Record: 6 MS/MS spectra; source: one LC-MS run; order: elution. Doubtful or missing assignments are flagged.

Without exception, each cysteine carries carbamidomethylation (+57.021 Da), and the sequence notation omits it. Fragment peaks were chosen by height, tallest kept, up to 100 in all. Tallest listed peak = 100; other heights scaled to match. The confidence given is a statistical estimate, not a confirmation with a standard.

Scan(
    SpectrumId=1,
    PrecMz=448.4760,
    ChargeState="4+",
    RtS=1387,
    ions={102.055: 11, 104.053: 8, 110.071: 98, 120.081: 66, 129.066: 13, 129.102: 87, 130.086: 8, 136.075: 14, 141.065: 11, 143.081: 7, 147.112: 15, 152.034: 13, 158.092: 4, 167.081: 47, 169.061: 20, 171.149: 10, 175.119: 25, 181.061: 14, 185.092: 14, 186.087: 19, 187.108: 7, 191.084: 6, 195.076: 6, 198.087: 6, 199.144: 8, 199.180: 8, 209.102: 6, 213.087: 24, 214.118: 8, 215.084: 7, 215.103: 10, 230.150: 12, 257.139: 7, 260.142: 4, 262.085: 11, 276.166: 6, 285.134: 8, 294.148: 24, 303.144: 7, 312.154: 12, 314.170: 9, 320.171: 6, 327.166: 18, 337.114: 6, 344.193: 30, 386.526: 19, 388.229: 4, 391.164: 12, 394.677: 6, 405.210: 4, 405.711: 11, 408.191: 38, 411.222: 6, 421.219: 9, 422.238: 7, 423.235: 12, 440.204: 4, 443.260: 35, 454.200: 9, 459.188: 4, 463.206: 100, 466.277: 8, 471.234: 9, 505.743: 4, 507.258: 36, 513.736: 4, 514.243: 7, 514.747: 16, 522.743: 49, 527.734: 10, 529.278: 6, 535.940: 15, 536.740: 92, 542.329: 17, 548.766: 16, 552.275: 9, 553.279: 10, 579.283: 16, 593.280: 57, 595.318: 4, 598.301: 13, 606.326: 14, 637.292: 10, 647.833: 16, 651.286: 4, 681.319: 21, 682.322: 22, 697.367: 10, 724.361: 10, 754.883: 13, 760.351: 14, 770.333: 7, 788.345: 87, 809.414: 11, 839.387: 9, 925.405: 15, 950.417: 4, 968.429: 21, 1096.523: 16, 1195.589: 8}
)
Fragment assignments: 463.206 b6^2 | 110.071 Imm-H | 536.740 b7^2 | 788.345 b5 | 129.102 y1-18 | 120.081 Imm-F | 593.280 b8^2 | 408.191 y3 | 507.258 y4 | 443.260 y4-64 | 344.193 y3-64 | 294.148 y2 | 542.329 y5-64 | 147.112 y1 | 925.405 b6 | 136.075 Imm-Y | 760.351 a5 | 606.326 y5 | 230.150 y2-64 | 391.164 y3-17 | 102.055 Imm-E | 262.085 internal-NM(+15.99) | 171.149 internal-VV-28 | 527.734 b7-18^2 | 454.200 b6-18^2 | 421.219 a3 | 285.134 internal-HF | 130.086 y1-17 | 214.118 internal-VN | 199.144 internal-VV | 104.053 Imm-M | 257.139 internal-HF-28 | 303.144 b2-17 | 770.333 b5-18 | 320.171 b2 | 394.677 b5^2 | 651.286 b4
Plausible peptides: {"YREW(+15.99)HHFLVVNM(+15.99)K": "leaning"}

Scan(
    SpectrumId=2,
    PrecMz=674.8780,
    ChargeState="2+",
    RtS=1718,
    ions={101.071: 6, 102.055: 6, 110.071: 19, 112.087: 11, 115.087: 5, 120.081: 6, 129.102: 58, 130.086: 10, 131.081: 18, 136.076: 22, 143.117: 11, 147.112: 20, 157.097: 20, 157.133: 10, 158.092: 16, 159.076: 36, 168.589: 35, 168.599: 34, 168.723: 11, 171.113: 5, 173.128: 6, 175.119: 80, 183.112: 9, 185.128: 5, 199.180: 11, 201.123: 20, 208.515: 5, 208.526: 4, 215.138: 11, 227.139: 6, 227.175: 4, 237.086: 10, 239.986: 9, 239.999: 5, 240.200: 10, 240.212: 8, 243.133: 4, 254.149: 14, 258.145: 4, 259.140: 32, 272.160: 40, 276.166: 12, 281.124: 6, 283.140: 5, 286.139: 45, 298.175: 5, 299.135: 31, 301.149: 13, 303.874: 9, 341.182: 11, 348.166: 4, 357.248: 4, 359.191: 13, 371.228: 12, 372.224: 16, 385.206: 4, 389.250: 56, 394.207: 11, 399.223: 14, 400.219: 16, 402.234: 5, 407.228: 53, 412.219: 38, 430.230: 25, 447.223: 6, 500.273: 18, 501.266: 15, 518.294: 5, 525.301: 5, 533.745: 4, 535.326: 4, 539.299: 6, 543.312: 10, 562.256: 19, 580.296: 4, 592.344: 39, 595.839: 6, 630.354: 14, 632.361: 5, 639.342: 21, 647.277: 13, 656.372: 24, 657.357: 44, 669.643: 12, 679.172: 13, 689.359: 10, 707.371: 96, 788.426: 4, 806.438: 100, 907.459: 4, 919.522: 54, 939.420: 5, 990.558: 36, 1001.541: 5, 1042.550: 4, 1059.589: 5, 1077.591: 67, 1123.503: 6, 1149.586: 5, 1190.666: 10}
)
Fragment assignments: 806.438 y7 | 707.371 y6 | 1077.591 y10 | 129.102 y1-18 | 919.522 y8 | 407.228 y3 | 272.160 b3 | 592.344 y5 | 412.219 b5-18 | 990.558 y9 | 159.076 b2 | 430.230 b5 | 136.076 Imm-Y | 201.123 internal-LS | 147.112 y1 | 131.081 a2 | 400.219 internal-VN(+0.98)GK | 399.223 internal-AIVN(+0.98) | 254.149 b3-18 | 301.149 internal-N(+0.98)GK | 359.191 b4 | 371.228 internal-SAIV | 341.182 b4-18 | 130.086 y1-17 | 1190.666 y11 | 543.312 b6 | 157.133 internal-AL-28 | 183.112 internal-LS-18 | 539.299 y10^2 | 595.839 y11^2 | 173.128 internal-LS-28 | 185.128 internal-AL | 525.301 b6-18 | 402.234 a5 | 1059.589 y10-18 | 518.294 y4-17 | 535.326 y4 | 385.206 internal-IVN(+0.98)G
Plausible peptides: {"SALSAIVN(+0.98)GKPYK": "confident"}
Chemical formula: C61H101N15O19 | Share of listed intensity explained: 52% | Cleavages seen: 10 of 12 | From protein: Acyl-CoA synthetase short-chain family member 3, mitochondrial (ACSS3, Q9H6R3) | Species: Homo sapiens

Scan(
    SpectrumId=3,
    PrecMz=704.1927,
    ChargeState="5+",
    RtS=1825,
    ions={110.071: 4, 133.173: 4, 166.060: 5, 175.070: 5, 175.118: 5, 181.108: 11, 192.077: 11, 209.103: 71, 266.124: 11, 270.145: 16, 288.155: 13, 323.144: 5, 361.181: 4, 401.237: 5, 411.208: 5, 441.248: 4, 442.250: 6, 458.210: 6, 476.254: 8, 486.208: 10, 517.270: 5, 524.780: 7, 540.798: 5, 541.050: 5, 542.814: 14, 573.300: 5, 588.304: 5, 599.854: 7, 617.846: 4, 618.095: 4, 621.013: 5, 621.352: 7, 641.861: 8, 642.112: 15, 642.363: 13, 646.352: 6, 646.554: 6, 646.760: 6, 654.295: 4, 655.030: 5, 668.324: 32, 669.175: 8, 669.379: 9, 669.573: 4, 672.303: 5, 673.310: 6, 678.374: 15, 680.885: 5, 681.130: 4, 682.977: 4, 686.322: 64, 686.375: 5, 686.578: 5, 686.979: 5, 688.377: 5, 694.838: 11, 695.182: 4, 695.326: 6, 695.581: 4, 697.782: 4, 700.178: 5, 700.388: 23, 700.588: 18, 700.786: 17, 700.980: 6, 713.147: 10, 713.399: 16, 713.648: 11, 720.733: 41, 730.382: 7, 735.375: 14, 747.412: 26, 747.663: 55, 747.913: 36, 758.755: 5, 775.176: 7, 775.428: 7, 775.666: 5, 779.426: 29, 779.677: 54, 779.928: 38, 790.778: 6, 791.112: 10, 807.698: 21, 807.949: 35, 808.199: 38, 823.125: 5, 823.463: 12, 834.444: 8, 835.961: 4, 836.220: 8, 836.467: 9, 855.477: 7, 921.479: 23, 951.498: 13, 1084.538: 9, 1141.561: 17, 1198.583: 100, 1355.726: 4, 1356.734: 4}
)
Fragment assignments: 720.733 y20^3 | 700.388 prec-17^5 | 700.588 prec-17^5 isotope | 700.786 prec-17^5 2nd isotope | 270.145 b3-18 | 678.374 b12^2 | 542.814 y10^2 | 288.155 b3 | 951.498 b8 | 823.463 y15-17^2 | 791.112 y22^3 isotope | 669.379 b12-18^2 | 476.254 b8^2 | 524.780 b9^2 | 855.477 y24^3 | 621.352 y17^3 isotope | 790.778 y22^3 | 700.980 prec-17^5 3rd isotope | 646.352 y6 | 573.300 b10^2 | 175.118 y1 | 688.377 y19^3 | 823.125 y23^3 | 700.178 prec-18^5 | 621.013 y17^3 | 401.237 b4 | 175.070 b2 | 1356.734 b12 isotope | 1355.726 b12 | 110.071 Imm-H
Plausible peptides: {"SSILQHERPPPLPTTPTPVPREPGRKPLSSSR isolated at M+2": "fairly confident"}
Chemical formula: C154H256N48O46 | Share of listed intensity explained: 23% | Cleavages seen: 12 of 31

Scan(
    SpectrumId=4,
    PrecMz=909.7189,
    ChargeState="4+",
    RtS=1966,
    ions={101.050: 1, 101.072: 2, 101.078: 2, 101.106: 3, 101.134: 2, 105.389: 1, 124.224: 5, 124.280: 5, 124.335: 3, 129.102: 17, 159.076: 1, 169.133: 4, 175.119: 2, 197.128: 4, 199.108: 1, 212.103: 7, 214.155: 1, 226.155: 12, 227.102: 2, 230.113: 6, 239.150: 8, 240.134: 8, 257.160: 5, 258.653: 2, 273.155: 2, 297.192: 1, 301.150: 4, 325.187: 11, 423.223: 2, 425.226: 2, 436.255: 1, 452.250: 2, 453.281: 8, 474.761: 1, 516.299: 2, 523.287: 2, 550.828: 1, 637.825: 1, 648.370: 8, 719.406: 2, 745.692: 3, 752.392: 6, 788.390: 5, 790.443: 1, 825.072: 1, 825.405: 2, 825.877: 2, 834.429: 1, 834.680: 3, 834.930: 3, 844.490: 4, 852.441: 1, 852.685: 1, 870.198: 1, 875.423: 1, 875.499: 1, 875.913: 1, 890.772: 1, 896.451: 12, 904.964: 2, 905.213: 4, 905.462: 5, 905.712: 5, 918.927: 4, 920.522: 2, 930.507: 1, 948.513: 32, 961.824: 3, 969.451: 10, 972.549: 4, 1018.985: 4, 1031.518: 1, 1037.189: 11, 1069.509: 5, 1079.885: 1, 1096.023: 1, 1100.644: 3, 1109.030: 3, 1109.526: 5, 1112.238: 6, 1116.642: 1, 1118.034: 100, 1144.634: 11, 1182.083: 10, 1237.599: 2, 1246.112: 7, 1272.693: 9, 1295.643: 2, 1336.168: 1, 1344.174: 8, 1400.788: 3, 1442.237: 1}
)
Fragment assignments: 1118.034 y20^2 | 948.513 b10 | 896.451 y24^3 | 226.155 internal-PK | 1037.189 y28^3 | 325.187 internal-PVQ | 1144.634 b12 | 969.451 y17^2 | 1182.083 y21^2 | 1272.693 b13 | 648.370 internal-PKPEPV | 453.281 internal-PVQK | 1344.174 y24^2 | 240.134 internal-AAP | 212.103 b3-18 | 1246.112 y22^2 | 1112.238 y30^3 | 752.392 b8 | 230.113 b3 | 1069.509 y19^2 | 788.390 y21^3 | 905.462 prec-17^4 isotope | 1109.526 y20-17^2 | 905.712 prec-17^4 2nd isotope | 257.160 internal-QK | 301.150 b4 | 905.213 prec-17^4 | 1018.985 y18^2 | 918.927 y16^2 | 169.133 internal-PV-28 | 197.128 internal-PV | 1109.030 y20-18^2 | 745.692 y20^3 | 961.824 y26^3 | 1400.788 b14 | 101.106 Imm-K | 1237.599 y22-17^2 | 523.287 b11^2 | 825.877 y14^2 | 273.155 a4 | 425.226 b9^2 | 423.223 internal-PEPV | 101.072 Imm-Q | 227.102 internal-PE | 920.522 a10 | 1295.643 y23^2 | 904.964 prec-18^4 | 258.653 y4^2 | 175.119 y1 | 452.250 internal-PKPE | 516.299 y4 | 1442.237 y26^2 | 1079.885 y29^3 | 159.076 b2 | 297.192 internal-APK | 930.507 b10-18 | 1116.642 a12 | 474.761 b10^2 | 637.825 y11^2 | 199.108 internal-PT
Plausible peptides: {"ASAAPKPEPVPVQKPTVTSVCSETSQELAEGQRR isolated at M+1": "confident"}
Chemical formula: C153H256N46O54S | Share of listed intensity explained: 82% | Cleavages seen: 20 of 33

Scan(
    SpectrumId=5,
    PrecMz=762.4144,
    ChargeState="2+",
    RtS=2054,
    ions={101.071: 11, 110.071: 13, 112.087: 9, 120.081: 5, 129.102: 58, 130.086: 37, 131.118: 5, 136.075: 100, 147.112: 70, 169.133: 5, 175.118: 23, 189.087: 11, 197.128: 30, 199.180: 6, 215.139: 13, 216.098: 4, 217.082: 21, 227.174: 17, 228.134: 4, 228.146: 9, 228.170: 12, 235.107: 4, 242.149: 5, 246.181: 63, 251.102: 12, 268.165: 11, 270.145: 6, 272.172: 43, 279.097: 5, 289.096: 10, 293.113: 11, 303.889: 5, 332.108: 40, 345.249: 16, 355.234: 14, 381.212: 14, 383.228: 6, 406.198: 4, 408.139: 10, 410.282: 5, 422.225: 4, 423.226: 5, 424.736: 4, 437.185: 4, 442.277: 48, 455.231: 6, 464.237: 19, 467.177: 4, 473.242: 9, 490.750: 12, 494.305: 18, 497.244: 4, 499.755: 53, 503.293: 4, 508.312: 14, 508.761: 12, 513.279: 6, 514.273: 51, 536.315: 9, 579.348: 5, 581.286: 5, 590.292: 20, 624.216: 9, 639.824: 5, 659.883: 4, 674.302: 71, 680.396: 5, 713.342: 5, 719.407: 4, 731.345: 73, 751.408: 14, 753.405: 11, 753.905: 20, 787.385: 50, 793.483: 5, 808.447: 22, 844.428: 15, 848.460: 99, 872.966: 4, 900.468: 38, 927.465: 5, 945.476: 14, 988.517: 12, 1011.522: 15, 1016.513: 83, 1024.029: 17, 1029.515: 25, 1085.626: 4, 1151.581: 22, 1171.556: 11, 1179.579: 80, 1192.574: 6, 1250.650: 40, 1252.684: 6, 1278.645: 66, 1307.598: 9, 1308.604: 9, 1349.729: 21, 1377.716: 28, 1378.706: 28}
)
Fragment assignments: 136.075 Imm-Y | 1016.513 b9 | 1179.579 b10 | 731.345 b6 | 147.112 y1 | 1278.645 b11 | 246.181 y2 | 129.102 y1-18 | 499.755 b9-18^2 | 1250.650 a11 | 130.086 y1-17 | 197.128 internal-LT-18 | 1377.716 b12 | 1151.581 a10 | 590.292 b10^2 | 753.905 prec-17^2 | 464.237 b8-18^2 | 345.249 y3 | 844.428 b7 | 945.476 b8 | 508.312 y4 | 215.139 internal-LT | 508.761 b9^2 | 228.170 y2-18 | 988.517 a9 | 189.087 internal-ST | 753.405 prec-18^2 | 112.087 Imm-R-17 | 473.242 b8^2 | 228.146 b2 | 513.279 b5 | 927.465 b8-18 | 680.396 y6 | 793.483 y7 | 581.286 b10-18^2 | 579.348 y5 | 713.342 b6-18 | 639.824 b11^2 | 235.107 internal-AY
Plausible peptides: {"RAPSTW(+31.99)LTAYVVK": "fairly confident"}
Chemical formula: C70H110N18O20 | Share of listed intensity explained: 53% | Cleavages seen: 9 of 12 | From protein: Complement C3 (C3, P01024) | Species: Homo sapiens

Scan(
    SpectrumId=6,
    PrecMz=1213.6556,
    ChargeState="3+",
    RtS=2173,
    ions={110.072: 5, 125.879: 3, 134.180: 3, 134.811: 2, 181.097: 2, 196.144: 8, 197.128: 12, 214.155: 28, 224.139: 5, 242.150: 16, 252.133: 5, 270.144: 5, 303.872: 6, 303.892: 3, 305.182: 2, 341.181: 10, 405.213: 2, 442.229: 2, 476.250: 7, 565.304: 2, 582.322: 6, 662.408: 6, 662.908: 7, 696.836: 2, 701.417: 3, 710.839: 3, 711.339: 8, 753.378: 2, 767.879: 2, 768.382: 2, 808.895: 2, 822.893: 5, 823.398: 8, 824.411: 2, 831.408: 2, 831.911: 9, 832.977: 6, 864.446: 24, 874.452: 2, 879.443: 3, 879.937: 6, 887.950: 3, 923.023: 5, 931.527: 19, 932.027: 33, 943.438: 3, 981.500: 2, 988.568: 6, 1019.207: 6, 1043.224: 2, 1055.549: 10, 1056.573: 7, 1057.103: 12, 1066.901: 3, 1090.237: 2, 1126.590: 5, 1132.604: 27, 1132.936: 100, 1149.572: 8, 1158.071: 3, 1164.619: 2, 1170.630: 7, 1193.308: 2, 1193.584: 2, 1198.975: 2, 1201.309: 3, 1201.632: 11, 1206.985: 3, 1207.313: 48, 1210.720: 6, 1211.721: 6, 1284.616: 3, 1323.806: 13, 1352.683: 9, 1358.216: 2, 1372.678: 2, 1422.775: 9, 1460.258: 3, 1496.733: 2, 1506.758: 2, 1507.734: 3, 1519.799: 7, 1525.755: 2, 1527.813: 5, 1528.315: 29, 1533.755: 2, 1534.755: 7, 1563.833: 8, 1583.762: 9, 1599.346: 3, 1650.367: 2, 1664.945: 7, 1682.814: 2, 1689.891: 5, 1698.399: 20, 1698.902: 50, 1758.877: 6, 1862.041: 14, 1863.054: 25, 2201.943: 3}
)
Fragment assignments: 1132.936 y32^3 isotope | 1698.902 y32^2 isotope | 1207.313 prec-17^3 | 932.027 y17^2 | 1528.315 y28^2 | 214.155 a2 | 1132.604 y32^3 | 1863.054 y17 | 1698.399 y32^2 | 242.150 b2 | 1323.806 y12 | 1057.103 y19^2 | 341.181 internal-PDK | 1352.683 b13 | 831.911 b16^2 isotope | 823.398 b16-17^2 isotope | 1563.833 y29^2 | 662.908 y12^2 isotope | 1519.799 y28-17^2 | 1664.945 y15 | 1211.721 y11 isotope | 662.408 y12^2 | 582.322 b6 | 879.937 b17-17^2 isotope | 832.977 y15^2 | 1210.720 y11 | 988.568 y18^2 | 252.133 internal-PTA-18 | 923.023 y17-18^2 | 224.139 b2-18 | 822.893 b16-17^2 | 1689.891 y32-17^2 | 110.072 Imm-H | 270.144 internal-PTA | 701.417 y7 | 1507.734 b15-17 | 1206.985 prec-18^3 | 879.443 b17-17^2 | 1599.346 y30^2 | 1460.258 b27-17^2 | 887.950 b17^2 | 1506.758 b15-18 | 305.182 y3 | 442.229 internal-PDKT | 831.408 b16^2 | 1358.216 y25^2 | 565.304 b6-17
Plausible peptides: {"QLPTAAPDKTEVTGDHIPTPQ(+0.98)DLPQRKPSLVASK isolated at M+2": "fairly confident"}
Chemical formula: C159H262N44O53 | Share of listed intensity explained: 68% | Cleavages seen: 14 of 33 | From protein: cAMP-regulated phosphoprotein 19 (ARPP19, P56211) | Species: Homo sapiens

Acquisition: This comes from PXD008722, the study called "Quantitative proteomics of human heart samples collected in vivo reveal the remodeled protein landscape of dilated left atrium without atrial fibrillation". Organism: Homo sapiens. Recorded for this sample: material: right atrium biopsy; clinical group: mitral valve regurgitation; fraction: 6. Protease for the digest: trypsin. Recorded with HCD fragmentation (instrument: Q Exactive).